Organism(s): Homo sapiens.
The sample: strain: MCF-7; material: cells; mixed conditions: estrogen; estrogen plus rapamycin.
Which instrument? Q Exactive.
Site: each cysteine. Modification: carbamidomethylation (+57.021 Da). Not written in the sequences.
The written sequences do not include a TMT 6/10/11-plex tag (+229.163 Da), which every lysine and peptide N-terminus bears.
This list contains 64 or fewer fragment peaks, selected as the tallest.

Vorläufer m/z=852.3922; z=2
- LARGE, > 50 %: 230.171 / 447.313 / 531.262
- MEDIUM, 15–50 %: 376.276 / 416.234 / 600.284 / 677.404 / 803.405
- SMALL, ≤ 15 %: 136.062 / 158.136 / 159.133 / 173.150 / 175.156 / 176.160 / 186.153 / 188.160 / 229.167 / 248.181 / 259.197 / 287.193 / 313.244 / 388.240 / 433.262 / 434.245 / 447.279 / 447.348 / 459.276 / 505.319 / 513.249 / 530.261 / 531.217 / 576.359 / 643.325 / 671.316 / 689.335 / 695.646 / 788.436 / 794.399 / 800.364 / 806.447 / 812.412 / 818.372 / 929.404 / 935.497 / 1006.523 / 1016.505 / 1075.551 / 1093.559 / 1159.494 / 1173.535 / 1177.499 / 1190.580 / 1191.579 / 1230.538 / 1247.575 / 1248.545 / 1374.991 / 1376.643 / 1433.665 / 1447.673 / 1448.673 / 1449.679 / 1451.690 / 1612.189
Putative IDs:
#1 GEDS(ph)AEETEAK (99%)
Modifications: phosphorylation on S4; Formula: C61[13C]8H113N14[15N]2O31P; Share of listed intensity explained: 72%; Bond coverage: 10 of 10; Organism: Homo sapiens; Residues the ladder does not order: none
Ions assigned:
- 230.17: tag ion
- 259.20: a1
- 287.19: b1
- 376.28: y1
- 388.24: a2
- 416.23: b2
- 447.31: y2
- 513.25: b3-H2O
- 531.26: b3
- 576.36: y3
- 600.28: b4-H3PO4
- 671.32: b5-H3PO4
- 677.40: y4
- 788.44: y5-H2O
- 800.36: b6-H3PO4
- 803.41: parent-H3PO4++
- 806.45: y5
- 929.40: b7-H3PO4
- 935.50: y6
- 1006.52: y7
- 1075.55: y8-H3PO4
- 1159.49: b9-H3PO4
- 1173.54: y8
- 1190.58: y9-H3PO4
- 1191.58: y9-H3PO4 M+1
- 1230.54: b10-H3PO4